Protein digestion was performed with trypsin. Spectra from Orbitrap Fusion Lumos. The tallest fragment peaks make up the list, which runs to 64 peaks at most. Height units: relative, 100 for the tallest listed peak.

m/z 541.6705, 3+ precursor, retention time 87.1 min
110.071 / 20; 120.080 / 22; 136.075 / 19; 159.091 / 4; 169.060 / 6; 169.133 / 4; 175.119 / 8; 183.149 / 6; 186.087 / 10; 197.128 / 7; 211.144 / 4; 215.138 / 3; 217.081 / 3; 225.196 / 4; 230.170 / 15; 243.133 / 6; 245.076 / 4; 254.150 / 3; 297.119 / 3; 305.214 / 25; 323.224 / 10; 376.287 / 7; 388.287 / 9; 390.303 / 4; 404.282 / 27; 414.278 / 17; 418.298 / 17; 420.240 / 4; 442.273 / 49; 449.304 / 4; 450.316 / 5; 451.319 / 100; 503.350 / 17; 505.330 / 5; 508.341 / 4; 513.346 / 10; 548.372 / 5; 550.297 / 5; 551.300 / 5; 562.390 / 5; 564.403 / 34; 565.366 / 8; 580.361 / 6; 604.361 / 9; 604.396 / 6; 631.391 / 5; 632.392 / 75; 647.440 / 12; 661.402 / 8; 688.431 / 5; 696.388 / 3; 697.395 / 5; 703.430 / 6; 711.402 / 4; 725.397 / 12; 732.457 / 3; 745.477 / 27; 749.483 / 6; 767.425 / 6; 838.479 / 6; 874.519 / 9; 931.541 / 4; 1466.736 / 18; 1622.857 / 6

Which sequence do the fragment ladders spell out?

Precursor: m/z 541.6705; charge: 3+; neutral mass: 1621.990 Da.

The y ladder begins at 19.018 (water plus a proton) and is read from the C-terminus:
y1 451.319: +432.301 = K(+304.21)
y2 564.403: +113.084 = L/I
y4 749.483: +185.080 = a gap that fits A + N, or G + Q (order open)
Last y -> MH+ (whole peptide): 873.51 = residues not identified by this step

Stepping through the b ions from the N-terminus, beginning from a proton (1.007):
b1 404.282: +403.275 = V with the terminal +304.21
b2 503.350: +99.068 = V
b3 632.392: +129.042 = E
b4 745.477: +113.085 = L/I
b5 874.519: +129.042 = E
b6 931.541: +57.022 = G
MH+ minus water minus the last b ion: 673.45 = residues not identified by this step

Across the two ladders, b 931.541 to the complement of y 564.403: 128.06 = Q

Result: [+304.2071]-VVELEGQLK[+304.2071], 1621.990 Da (calculated). Caveat: nothing in these steps tells L from I.

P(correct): 99%
Ions assigned: 186.087 int GQ | 215.138 int EL-CO | 243.133 int EL | 305.214 whole tag | 376.287 a1+ | 404.282 b1+ | 451.319 y1+ | 503.350 b2+ | 564.403 y2+ | 604.396 a3+ | 632.392 b3+ | 732.457 y4-NH3+ | 745.477 b4+ | 749.483 y4+ | 874.519 b5+ | 931.541 b6+